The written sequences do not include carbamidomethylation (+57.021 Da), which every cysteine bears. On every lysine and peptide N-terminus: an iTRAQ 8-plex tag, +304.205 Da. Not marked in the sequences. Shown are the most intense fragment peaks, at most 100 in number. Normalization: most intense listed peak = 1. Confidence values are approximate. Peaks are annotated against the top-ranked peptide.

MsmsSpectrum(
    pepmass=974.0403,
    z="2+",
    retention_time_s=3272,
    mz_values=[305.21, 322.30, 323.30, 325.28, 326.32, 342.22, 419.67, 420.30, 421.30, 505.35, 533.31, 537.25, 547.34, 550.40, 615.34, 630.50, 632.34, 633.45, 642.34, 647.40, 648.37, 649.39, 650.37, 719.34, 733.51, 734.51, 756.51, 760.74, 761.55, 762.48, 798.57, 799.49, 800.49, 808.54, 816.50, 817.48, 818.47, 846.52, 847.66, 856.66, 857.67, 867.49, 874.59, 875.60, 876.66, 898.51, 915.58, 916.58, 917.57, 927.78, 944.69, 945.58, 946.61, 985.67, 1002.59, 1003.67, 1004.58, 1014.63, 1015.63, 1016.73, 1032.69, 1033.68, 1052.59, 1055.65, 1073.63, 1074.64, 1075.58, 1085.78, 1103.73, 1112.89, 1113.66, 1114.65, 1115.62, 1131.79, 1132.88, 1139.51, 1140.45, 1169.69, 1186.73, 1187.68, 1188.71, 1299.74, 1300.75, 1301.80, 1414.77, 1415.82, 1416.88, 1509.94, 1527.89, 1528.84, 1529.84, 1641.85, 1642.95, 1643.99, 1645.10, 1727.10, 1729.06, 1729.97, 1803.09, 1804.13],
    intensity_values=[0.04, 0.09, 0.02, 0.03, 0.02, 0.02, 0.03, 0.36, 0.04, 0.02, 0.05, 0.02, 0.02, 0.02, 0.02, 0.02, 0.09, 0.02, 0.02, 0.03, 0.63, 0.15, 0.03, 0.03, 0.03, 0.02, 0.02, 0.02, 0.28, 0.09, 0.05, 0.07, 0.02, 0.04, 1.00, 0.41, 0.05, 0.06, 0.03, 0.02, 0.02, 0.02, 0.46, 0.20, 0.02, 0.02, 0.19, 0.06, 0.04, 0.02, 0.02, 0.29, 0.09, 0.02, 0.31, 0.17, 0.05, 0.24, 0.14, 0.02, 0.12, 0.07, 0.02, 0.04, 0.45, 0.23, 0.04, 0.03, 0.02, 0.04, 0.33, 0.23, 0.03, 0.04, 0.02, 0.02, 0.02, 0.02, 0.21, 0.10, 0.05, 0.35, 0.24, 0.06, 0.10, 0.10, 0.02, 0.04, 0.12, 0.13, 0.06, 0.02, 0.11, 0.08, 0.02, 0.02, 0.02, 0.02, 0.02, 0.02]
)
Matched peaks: 632.34 = y6 | 719.34 = y7 | 816.50 = y8 | 915.58 = y9 | 1002.59 = y10 | 1073.63 = y11 | 1186.73 = y12 | 1299.74 = y13 | 1414.77 = y14 | 1527.89 = y15 | 420.30 = b1 | 533.31 = b2 | 648.37 = b3 | 761.55 = b4 | 874.59 = b5 | 945.58 = b6 | 1032.69 = b7 | 1131.79 = b8 | 798.57 = y8-H2O | 799.49 = y8-NH3 | 1055.65 = y11-H2O | 1509.94 = y15-H2O | 856.66 = b5-H2O | 1014.63 = b7-H2O | 1113.66 = b8-H2O | 505.35 = a2 | 733.51 = a4 | 846.52 = a5 | 1103.73 = a8 | 421.30 = b1 isotope | 633.45 = y6 isotope | 649.39 = b3 isotope | 762.48 = b4 isotope | 800.49 = y8-NH3 isotope | 817.48 = y8 isotope | 875.60 = b5 isotope | 916.58 = y9 isotope | 946.61 = b6 isotope | 1003.67 = y10 isotope | 1015.63 = b7-H2O isotope | 1033.68 = b7 isotope | 1074.64 = y11 isotope | 1114.65 = b8-H2O isotope | 1132.88 = b8 isotope | 1187.68 = y12 isotope | 1300.75 = y13 isotope | 1415.82 = y14 isotope | 1528.84 = y15 isotope
Suggested sequence: DLDLLASVPSPSSVSR, almost certain, 99%
PTMs: only the fixed ones | Monoisotopic mass: 1946.0627 Da | Mass error: +1.7 ppm | Intensity explained: 85% | Cleavages seen: 10 of 15 | Protein: Small ArfGAP2 (Smap2, A0A8J8XM71) | Measured neutral mass: 1946.066 Da | Order not fixed by the main ion series: P11-R16

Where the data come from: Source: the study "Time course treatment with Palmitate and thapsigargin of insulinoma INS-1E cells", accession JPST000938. Taxon: Rattus rattus. Sample details: material: INS-1E insulinoma cells; strain: INS-1E. Protein cleavage by trypsin. These are CID spectra acquired on LTQ Orbitrap Velos. Fragment tolerance: 0.5 m/z.